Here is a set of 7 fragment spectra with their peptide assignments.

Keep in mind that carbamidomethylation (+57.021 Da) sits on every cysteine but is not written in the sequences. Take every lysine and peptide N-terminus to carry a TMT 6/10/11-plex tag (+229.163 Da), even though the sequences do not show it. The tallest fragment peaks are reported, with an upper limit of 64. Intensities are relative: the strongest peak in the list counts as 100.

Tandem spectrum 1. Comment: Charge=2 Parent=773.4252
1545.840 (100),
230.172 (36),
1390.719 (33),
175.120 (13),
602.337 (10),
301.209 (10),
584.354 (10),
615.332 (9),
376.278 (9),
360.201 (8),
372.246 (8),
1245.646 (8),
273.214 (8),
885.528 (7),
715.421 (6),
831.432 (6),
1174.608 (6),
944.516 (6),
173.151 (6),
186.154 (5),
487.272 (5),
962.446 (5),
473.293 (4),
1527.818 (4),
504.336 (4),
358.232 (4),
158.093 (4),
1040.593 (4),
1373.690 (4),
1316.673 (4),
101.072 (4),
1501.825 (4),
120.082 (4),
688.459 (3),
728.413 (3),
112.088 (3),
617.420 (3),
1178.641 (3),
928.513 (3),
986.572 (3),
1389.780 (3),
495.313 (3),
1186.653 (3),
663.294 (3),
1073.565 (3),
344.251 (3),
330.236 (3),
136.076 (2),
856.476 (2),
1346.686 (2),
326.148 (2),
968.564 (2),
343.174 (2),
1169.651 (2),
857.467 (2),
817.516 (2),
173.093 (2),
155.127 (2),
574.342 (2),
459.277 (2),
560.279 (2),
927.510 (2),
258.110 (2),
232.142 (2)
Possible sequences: {"AATELGLTAEQGR": "99%"}
Modifications: only the fixed ones; Protein: Pyrroline-5-carboxylate reductase (proC, Q0K740)
Annotated peaks:
1545.840 (100) "p",
230.172 (36) "tag ion",
1390.719 (33) "unassigned",
175.120 (13) "y1",
602.337 (10) "b4",
301.209 (10) "b1",
584.354 (10) "unassigned",
615.332 (9) "unassigned",
376.278 (9) "unassigned",
360.201 (8) "y3",
372.246 (8) "b2",
1245.646 (8) "y12",
273.214 (8) "a1",
885.528 (7) "b7",
715.421 (6) "b5",
831.432 (6) "y8",
1174.608 (6) "y11",
944.516 (6) "y9",
173.151 (6) "unassigned",
186.154 (5) "unassigned",
487.272 (5) "unassigned",
962.446 (5) "unassigned",
473.293 (4) "b3",
1527.818 (4) "unassigned",
504.336 (4) "unassigned",
358.232 (4) "unassigned",
158.093 (4) "y1-NH3",
1040.593 (4) "unassigned",
1373.690 (4) "unassigned",
1316.673 (4) "unassigned",
101.072 (4) "immonium Q",
1501.825 (4) "unassigned",
120.082 (4) "unassigned",
688.459 (3) "unassigned",
728.413 (3) "unassigned",
112.088 (3) "immonium R-NH3",
617.420 (3) "unassigned",
1178.641 (3) "unassigned",
928.513 (3) "unassigned",
986.572 (3) "b8",
1389.780 (3) "unassigned",
495.313 (3) "unassigned",
1186.653 (3) "b10",
663.294 (3) "unassigned",
1073.565 (3) "y10",
344.251 (3) "a2",
330.236 (3) "unassigned",
136.076 (2) "unassigned",
856.476 (2) "unassigned",
1346.686 (2) "unassigned",
326.148 (2) "unassigned",
968.564 (2) "b8-H2O",
343.174 (2) "y3-NH3",
1169.651 (2) "unassigned",
857.467 (2) "unassigned",
817.516 (2) "unassigned",
173.093 (2) "unassigned",
155.127 (2) "unassigned",
574.342 (2) "a4",
459.277 (2) "unassigned",
560.279 (2) "y5",
927.510 (2) "unassigned",
258.110 (2) "unassigned",
232.142 (2) "y2"

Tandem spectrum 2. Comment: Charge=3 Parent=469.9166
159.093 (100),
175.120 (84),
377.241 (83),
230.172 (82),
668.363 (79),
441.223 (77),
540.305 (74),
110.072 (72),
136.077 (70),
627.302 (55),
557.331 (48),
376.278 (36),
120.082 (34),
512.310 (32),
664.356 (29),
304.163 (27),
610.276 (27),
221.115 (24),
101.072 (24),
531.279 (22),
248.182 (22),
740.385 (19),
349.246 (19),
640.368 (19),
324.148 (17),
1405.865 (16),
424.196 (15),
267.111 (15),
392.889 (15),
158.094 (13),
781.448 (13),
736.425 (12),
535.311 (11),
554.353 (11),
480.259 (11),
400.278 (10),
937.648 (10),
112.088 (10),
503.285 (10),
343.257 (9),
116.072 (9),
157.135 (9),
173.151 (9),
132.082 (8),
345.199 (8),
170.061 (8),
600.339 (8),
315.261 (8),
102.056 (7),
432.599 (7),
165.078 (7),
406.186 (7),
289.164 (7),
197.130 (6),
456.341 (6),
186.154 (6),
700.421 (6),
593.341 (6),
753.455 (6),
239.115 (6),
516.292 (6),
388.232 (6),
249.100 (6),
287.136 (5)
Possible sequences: {"FYQLWHER": "99%"}
Modifications: only the fixed ones; Protein: LysR family transcriptional regulator (H16_A1018, Q0KCW1)
Annotated peaks:
159.093 (100) "immonium W",
175.120 (84) "y1",
377.241 (83) "b1",
230.172 (82) "tag ion",
668.363 (79) "b3",
441.223 (77) "y3",
540.305 (74) "b2",
110.072 (72) "immonium H",
136.077 (70) "immonium Y",
627.302 (55) "y4",
557.331 (48) "unassigned",
376.278 (36) "unassigned",
120.082 (34) "immonium F",
512.310 (32) "a2",
664.356 (29) "unassigned",
304.163 (27) "y2",
610.276 (27) "y4-NH3",
221.115 (24) "y3++",
101.072 (24) "immonium Q",
531.279 (22) "unassigned",
248.182 (22) "unassigned",
740.385 (19) "y5",
349.246 (19) "a1",
640.368 (19) "a3",
324.148 (17) "internal-WH",
1405.865 (16) "unassigned",
424.196 (15) "y3-NH3",
267.111 (15) "internal-HE",
392.889 (15) "unassigned",
158.094 (13) "y1-NH3",
781.448 (13) "b4",
736.425 (12) "unassigned",
535.311 (11) "unassigned",
554.353 (11) "unassigned",
480.259 (11) "unassigned",
400.278 (10) "unassigned",
937.648 (10) "unassigned",
112.088 (10) "immonium R-NH3",
503.285 (10) "unassigned",
343.257 (9) "unassigned",
116.072 (9) "unassigned",
157.135 (9) "unassigned",
173.151 (9) "unassigned",
132.082 (8) "unassigned",
345.199 (8) "unassigned",
170.061 (8) "unassigned",
600.339 (8) "unassigned",
315.261 (8) "unassigned",
102.056 (7) "immonium E",
432.599 (7) "unassigned",
165.078 (7) "unassigned",
406.186 (7) "unassigned",
289.164 (7) "unassigned",
197.130 (6) "unassigned",
456.341 (6) "unassigned",
186.154 (6) "unassigned",
700.421 (6) "unassigned",
593.341 (6) "unassigned",
753.455 (6) "a4",
239.115 (6) "internal-HE-CO",
516.292 (6) "unassigned",
388.232 (6) "unassigned",
249.100 (6) "internal-HE-H2O",
287.136 (5) "y2-NH3"

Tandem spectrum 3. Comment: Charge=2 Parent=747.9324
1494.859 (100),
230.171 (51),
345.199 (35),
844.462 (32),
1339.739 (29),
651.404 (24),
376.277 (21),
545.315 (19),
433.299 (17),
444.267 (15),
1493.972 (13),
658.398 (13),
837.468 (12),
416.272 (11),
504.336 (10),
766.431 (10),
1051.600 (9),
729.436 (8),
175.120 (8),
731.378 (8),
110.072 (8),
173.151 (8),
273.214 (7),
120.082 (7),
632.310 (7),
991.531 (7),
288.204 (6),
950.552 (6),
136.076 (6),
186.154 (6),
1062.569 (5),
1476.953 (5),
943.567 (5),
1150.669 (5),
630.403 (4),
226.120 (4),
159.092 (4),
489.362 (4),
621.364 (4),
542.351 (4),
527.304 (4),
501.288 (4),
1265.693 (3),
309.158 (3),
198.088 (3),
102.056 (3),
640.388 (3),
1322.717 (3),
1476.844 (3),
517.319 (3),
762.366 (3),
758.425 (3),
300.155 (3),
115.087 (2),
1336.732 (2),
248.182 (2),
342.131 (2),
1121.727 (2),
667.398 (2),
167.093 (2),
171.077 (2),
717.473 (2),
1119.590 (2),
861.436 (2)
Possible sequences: {"DVTLADFAGK": "99%"}
Modifications: only the fixed ones; Protein: Thiol peroxidase (tpx, Q0K6X1)
Annotated peaks:
1494.859 (100) "p",
230.171 (51) "tag ion",
345.199 (35) "b1",
844.462 (32) "b6",
1339.739 (29) "unassigned",
651.404 (24) "y4",
376.277 (21) "y1",
545.315 (19) "b3",
433.299 (17) "y2",
444.267 (15) "b2",
1493.972 (13) "unassigned",
658.398 (13) "b4",
837.468 (12) "y6",
416.272 (11) "a2",
504.336 (10) "y3",
766.431 (10) "y5",
1051.600 (9) "y8",
729.436 (8) "b5",
175.120 (8) "unassigned",
731.378 (8) "unassigned",
110.072 (8) "unassigned",
173.151 (8) "unassigned",
273.214 (7) "unassigned",
120.082 (7) "immonium F",
632.310 (7) "unassigned",
991.531 (7) "b7",
288.204 (6) "unassigned",
950.552 (6) "y7",
136.076 (6) "unassigned",
186.154 (6) "unassigned",
1062.569 (5) "b8",
1476.953 (5) "unassigned",
943.567 (5) "unassigned",
1150.669 (5) "y9",
630.403 (4) "a4",
226.120 (4) "unassigned",
159.092 (4) "unassigned",
489.362 (4) "unassigned",
621.364 (4) "unassigned",
542.351 (4) "unassigned",
527.304 (4) "b3-H2O",
501.288 (4) "unassigned",
1265.693 (3) "unassigned",
309.158 (3) "unassigned",
198.088 (3) "unassigned",
102.056 (3) "unassigned",
640.388 (3) "b4-H2O",
1322.717 (3) "unassigned",
1476.844 (3) "unassigned",
517.319 (3) "a3",
762.366 (3) "unassigned",
758.425 (3) "unassigned",
300.155 (3) "internal-LAD",
115.087 (2) "unassigned",
1336.732 (2) "unassigned",
248.182 (2) "unassigned",
342.131 (2) "unassigned",
1121.727 (2) "unassigned",
667.398 (2) "unassigned",
167.093 (2) "unassigned",
171.077 (2) "unassigned",
717.473 (2) "unassigned",
1119.590 (2) "b9",
861.436 (2) "unassigned"

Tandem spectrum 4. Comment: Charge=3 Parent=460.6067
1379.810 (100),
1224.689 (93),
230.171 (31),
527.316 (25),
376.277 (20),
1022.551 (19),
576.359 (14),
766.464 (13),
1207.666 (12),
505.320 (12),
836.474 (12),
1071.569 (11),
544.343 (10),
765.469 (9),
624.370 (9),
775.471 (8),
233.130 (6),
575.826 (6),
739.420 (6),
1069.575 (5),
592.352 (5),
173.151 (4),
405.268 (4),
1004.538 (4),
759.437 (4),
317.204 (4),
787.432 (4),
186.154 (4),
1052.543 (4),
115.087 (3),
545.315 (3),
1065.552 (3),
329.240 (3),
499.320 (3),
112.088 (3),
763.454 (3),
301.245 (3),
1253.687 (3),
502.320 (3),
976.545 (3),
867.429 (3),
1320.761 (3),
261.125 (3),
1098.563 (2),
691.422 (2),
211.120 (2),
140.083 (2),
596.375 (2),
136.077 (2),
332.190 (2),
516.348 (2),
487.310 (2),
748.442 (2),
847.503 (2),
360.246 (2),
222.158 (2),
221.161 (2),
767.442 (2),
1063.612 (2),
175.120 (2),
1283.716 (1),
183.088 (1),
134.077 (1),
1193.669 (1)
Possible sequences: {"SARPYAEK": "99%"}
Modifications: only the fixed ones; Protein: ATP synthase gamma chain (atpG, Q0K5M6)
Annotated peaks:
1379.810 (100) "p",
1224.689 (93) "unassigned",
230.171 (31) "tag ion",
527.316 (25) "b3-NH3",
376.277 (20) "y1",
1022.551 (19) "unassigned",
576.359 (14) "y3",
766.464 (13) "unassigned",
1207.666 (12) "unassigned",
505.320 (12) "y2",
836.474 (12) "y5",
1071.569 (11) "unassigned",
544.343 (10) "b3",
765.469 (9) "unassigned",
624.370 (9) "b4-NH3",
775.471 (8) "unassigned",
233.130 (6) "unassigned",
575.826 (6) "unassigned",
739.420 (6) "y4",
1069.575 (5) "unassigned",
592.352 (5) "unassigned",
173.151 (4) "unassigned",
405.268 (4) "unassigned",
1004.538 (4) "b7",
759.437 (4) "unassigned",
317.204 (4) "b1",
787.432 (4) "b5-NH3",
186.154 (4) "unassigned",
1052.543 (4) "unassigned",
115.087 (3) "unassigned",
545.315 (3) "unassigned",
1065.552 (3) "unassigned",
329.240 (3) "unassigned",
499.320 (3) "unassigned",
112.088 (3) "immonium R-NH3",
763.454 (3) "unassigned",
301.245 (3) "unassigned",
1253.687 (3) "unassigned",
502.320 (3) "unassigned",
976.545 (3) "a7",
867.429 (3) "unassigned",
1320.761 (3) "unassigned",
261.125 (3) "unassigned",
1098.563 (2) "unassigned",
691.422 (2) "unassigned",
211.120 (2) "unassigned",
140.083 (2) "unassigned",
596.375 (2) "unassigned",
136.077 (2) "immonium Y",
332.190 (2) "unassigned",
516.348 (2) "a3",
487.310 (2) "y2-H2O",
748.442 (2) "unassigned",
847.503 (2) "unassigned",
360.246 (2) "a2",
222.158 (2) "unassigned",
221.161 (2) "unassigned",
767.442 (2) "unassigned",
1063.612 (2) "y7",
175.120 (2) "unassigned",
1283.716 (1) "unassigned",
183.088 (1) "unassigned",
134.077 (1) "unassigned",
1193.669 (1) "unassigned"

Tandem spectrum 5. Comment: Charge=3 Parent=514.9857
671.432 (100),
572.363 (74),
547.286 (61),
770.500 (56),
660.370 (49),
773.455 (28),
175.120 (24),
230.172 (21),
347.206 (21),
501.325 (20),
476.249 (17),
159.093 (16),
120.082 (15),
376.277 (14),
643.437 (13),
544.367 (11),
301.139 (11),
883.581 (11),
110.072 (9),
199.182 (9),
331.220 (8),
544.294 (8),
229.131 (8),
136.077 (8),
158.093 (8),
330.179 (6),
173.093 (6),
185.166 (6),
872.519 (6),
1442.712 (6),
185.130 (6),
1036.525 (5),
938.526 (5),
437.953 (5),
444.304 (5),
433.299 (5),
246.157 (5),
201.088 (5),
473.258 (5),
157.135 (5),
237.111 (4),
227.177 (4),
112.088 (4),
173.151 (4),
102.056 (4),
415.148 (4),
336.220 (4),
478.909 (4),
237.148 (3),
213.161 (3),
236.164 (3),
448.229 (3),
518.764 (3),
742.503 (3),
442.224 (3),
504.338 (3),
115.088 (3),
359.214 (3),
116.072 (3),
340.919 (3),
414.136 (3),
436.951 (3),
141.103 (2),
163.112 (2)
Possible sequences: {"TIGAVVLLAETAR": "99%"}
Modifications: only the fixed ones
Annotated peaks:
671.432 (100) "b5",
572.363 (74) "b4",
547.286 (61) "y5",
770.500 (56) "b6",
660.370 (49) "y6",
773.455 (28) "y7",
175.120 (24) "y1",
230.172 (21) "tag ion",
347.206 (21) "y3",
501.325 (20) "b3",
476.249 (17) "y4",
159.093 (16) "unassigned",
120.082 (15) "unassigned",
376.277 (14) "unassigned",
643.437 (13) "a5",
544.367 (11) "a4",
301.139 (11) "unassigned",
883.581 (11) "b7",
110.072 (9) "unassigned",
199.182 (9) "internal-LL-CO",
331.220 (8) "b1",
544.294 (8) "unassigned",
229.131 (8) "y2-NH3",
136.077 (8) "unassigned",
158.093 (8) "y1-NH3",
330.179 (6) "y3-NH3",
173.093 (6) "internal-TA",
185.166 (6) "internal-VL-CO",
872.519 (6) "y8",
1442.712 (6) "unassigned",
185.130 (6) "internal-LA",
1036.525 (5) "unassigned",
938.526 (5) "unassigned",
437.953 (5) "unassigned",
444.304 (5) "b2",
433.299 (5) "unassigned",
246.157 (5) "y2",
201.088 (5) "internal-AE",
473.258 (5) "unassigned",
157.135 (5) "internal-LA-CO",
237.111 (4) "unassigned",
227.177 (4) "internal-LL",
112.088 (4) "immonium R-NH3",
173.151 (4) "unassigned",
102.056 (4) "immonium E",
415.148 (4) "unassigned",
336.220 (4) "unassigned",
478.909 (4) "unassigned",
237.148 (3) "unassigned",
213.161 (3) "internal-VL",
236.164 (3) "unassigned",
448.229 (3) "unassigned",
518.764 (3) "unassigned",
742.503 (3) "a6",
442.224 (3) "unassigned",
504.338 (3) "unassigned",
115.088 (3) "unassigned",
359.214 (3) "unassigned",
116.072 (3) "unassigned",
340.919 (3) "unassigned",
414.136 (3) "unassigned",
436.951 (3) "unassigned",
141.103 (2) "unassigned",
163.112 (2) "unassigned"

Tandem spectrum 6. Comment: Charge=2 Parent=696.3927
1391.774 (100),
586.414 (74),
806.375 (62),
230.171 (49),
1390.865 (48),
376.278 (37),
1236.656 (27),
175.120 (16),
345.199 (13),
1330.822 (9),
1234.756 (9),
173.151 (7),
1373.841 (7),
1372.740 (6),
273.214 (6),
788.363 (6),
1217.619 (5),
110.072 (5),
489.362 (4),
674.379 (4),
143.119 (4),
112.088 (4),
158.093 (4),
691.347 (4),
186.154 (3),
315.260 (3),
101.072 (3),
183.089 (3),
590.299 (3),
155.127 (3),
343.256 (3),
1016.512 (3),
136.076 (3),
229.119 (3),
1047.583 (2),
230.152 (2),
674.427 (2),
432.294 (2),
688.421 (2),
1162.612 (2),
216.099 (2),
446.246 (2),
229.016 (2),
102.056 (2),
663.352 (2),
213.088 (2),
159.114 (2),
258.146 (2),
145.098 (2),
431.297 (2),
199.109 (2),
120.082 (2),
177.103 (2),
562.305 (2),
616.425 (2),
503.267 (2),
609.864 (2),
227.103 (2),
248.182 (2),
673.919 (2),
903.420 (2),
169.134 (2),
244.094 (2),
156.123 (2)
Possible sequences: {"DTGSTDPIK": "99%"}
Modifications: only the fixed ones; Protein: ABC-type transporter, periplasmic component: HAAT family (H16_A1520, Q0KBG9)
Annotated peaks:
1391.774 (100) "p",
586.414 (74) "y3",
806.375 (62) "b6",
230.171 (49) "tag ion",
1390.865 (48) "unassigned",
376.278 (37) "y1",
1236.656 (27) "unassigned",
175.120 (16) "unassigned",
345.199 (13) "b1",
1330.822 (9) "unassigned",
1234.756 (9) "unassigned",
173.151 (7) "unassigned",
1373.841 (7) "unassigned",
1372.740 (6) "unassigned",
273.214 (6) "unassigned",
788.363 (6) "b6-H2O",
1217.619 (5) "unassigned",
110.072 (5) "unassigned",
489.362 (4) "y2",
674.379 (4) "unassigned",
143.119 (4) "unassigned",
112.088 (4) "unassigned",
158.093 (4) "unassigned",
691.347 (4) "b5",
186.154 (3) "unassigned",
315.260 (3) "unassigned",
101.072 (3) "unassigned",
183.089 (3) "unassigned",
590.299 (3) "b4",
155.127 (3) "unassigned",
343.256 (3) "unassigned",
1016.512 (3) "b8",
136.076 (3) "unassigned",
229.119 (3) "unassigned",
1047.583 (2) "y8",
230.152 (2) "unassigned",
674.427 (2) "unassigned",
432.294 (2) "unassigned",
688.421 (2) "unassigned",
1162.612 (2) "unassigned",
216.099 (2) "unassigned",
446.246 (2) "b2",
229.016 (2) "unassigned",
102.056 (2) "unassigned",
663.352 (2) "a5",
213.088 (2) "unassigned",
159.114 (2) "unassigned",
258.146 (2) "unassigned",
145.098 (2) "unassigned",
431.297 (2) "unassigned",
199.109 (2) "unassigned",
120.082 (2) "unassigned",
177.103 (2) "unassigned",
562.305 (2) "a4",
616.425 (2) "unassigned",
503.267 (2) "b3",
609.864 (2) "unassigned",
227.103 (2) "unassigned",
248.182 (2) "unassigned",
673.919 (2) "unassigned",
903.420 (2) "b7",
169.134 (2) "unassigned",
244.094 (2) "unassigned",
156.123 (2) "unassigned"

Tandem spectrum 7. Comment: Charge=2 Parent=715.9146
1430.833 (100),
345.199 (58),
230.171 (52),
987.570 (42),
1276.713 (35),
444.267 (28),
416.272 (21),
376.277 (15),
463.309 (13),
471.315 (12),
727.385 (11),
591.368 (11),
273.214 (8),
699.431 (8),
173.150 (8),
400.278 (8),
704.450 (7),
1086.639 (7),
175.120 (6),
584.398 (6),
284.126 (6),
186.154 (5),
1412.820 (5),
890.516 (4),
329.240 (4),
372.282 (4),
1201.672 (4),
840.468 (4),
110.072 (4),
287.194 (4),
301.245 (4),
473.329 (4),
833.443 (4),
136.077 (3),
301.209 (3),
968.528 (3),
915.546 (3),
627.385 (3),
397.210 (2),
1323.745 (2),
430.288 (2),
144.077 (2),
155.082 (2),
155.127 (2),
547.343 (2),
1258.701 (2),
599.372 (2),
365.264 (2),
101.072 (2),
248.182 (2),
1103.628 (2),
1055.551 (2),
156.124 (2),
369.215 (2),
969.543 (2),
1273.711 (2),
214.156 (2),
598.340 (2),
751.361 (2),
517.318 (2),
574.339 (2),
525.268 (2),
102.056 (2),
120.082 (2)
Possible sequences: {"DVPGEIQSK": "99%"}
Modifications: only the fixed ones; Protein: fructose-bisphosphatase (PHG027, Q7WXT9)
Annotated peaks:
1430.833 (100) "p",
345.199 (58) "b1",
230.171 (52) "tag ion",
987.570 (42) "y7",
1276.713 (35) "unassigned",
444.267 (28) "b2",
416.272 (21) "a2",
376.277 (15) "y1",
463.309 (13) "y2",
471.315 (12) "unassigned",
727.385 (11) "b5",
591.368 (11) "y3",
273.214 (8) "unassigned",
699.431 (8) "unassigned",
173.150 (8) "unassigned",
400.278 (8) "unassigned",
704.450 (7) "y4",
1086.639 (7) "y8",
175.120 (6) "unassigned",
584.398 (6) "unassigned",
284.126 (6) "internal-PGE",
186.154 (5) "unassigned",
1412.820 (5) "unassigned",
890.516 (4) "y6",
329.240 (4) "unassigned",
372.282 (4) "unassigned",
1201.672 (4) "unassigned",
840.468 (4) "b6",
110.072 (4) "unassigned",
287.194 (4) "unassigned",
301.245 (4) "unassigned",
473.329 (4) "unassigned",
833.443 (4) "unassigned",
136.077 (3) "unassigned",
301.209 (3) "unassigned",
968.528 (3) "b7",
915.546 (3) "unassigned",
627.385 (3) "unassigned",
397.210 (2) "internal-PGEI",
1323.745 (2) "unassigned",
430.288 (2) "unassigned",
144.077 (2) "unassigned",
155.082 (2) "internal-PG",
155.127 (2) "unassigned",
547.343 (2) "unassigned",
1258.701 (2) "unassigned",
599.372 (2) "unassigned",
365.264 (2) "unassigned",
101.072 (2) "immonium Q",
248.182 (2) "unassigned",
1103.628 (2) "unassigned",
1055.551 (2) "b8",
156.124 (2) "unassigned",
369.215 (2) "unassigned",
969.543 (2) "unassigned",
1273.711 (2) "unassigned",
214.156 (2) "unassigned",
598.340 (2) "b4",
751.361 (2) "unassigned",
517.318 (2) "unassigned",
574.339 (2) "y3-NH3",
525.268 (2) "internal-PGEIQ",
102.056 (2) "immonium E",
120.082 (2) "unassigned"

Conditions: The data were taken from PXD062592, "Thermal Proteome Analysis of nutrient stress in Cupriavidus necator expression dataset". Sample organism: Cupriavidus necator H16. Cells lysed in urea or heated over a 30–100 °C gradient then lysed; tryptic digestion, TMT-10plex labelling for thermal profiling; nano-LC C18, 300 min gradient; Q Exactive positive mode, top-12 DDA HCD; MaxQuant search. Digestion enzyme: trypsin. Run on Q Exactive. Note that fragments of known charge are reported as if singly charged.